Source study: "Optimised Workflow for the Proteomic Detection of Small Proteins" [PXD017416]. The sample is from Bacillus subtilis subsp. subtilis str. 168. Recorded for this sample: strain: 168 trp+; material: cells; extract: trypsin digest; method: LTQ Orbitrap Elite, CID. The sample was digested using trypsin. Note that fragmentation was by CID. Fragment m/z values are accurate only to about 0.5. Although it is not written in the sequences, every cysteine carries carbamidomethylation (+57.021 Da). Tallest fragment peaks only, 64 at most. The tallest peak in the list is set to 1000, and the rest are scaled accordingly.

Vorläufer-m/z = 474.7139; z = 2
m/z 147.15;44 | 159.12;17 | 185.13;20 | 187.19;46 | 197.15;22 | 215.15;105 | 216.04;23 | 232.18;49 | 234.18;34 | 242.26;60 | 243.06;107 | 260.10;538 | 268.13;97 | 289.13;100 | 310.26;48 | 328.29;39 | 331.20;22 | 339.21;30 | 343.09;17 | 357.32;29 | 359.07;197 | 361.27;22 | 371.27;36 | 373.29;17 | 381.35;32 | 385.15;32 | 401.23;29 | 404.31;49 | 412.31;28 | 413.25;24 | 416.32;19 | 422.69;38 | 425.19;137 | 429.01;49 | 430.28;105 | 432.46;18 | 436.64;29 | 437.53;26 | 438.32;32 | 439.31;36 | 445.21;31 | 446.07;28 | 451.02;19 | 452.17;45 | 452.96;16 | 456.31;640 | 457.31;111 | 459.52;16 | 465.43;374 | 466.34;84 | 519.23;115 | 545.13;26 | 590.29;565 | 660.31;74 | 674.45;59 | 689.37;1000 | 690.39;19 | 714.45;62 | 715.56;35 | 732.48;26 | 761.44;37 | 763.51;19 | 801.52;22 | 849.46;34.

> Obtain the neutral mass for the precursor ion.
Neutral mass: 947.413 Da; formula: (m/z − 1.00728) × 2.

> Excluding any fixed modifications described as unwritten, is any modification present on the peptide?
Nope.

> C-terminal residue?
It is arginine (R).

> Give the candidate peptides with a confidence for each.
VCVADDNR
Confidence: almost certain
Could also be: none

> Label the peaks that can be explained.
a2 = 232.18 | b2-H2O = 242.26 | b2 = 260.10 | y2 = 289.13 | a3 = 331.20 | b3 = 359.07 | y3 = 404.31 | b4-H2O = 412.31 | y7++ = 425.19 | b4 = 430.28 | prec-H2O++ = 465.43 | y4 = 519.23 | y5 = 590.29 | b6 = 660.31 | y6 = 689.37 | y6 13C = 690.39 | y7 = 849.46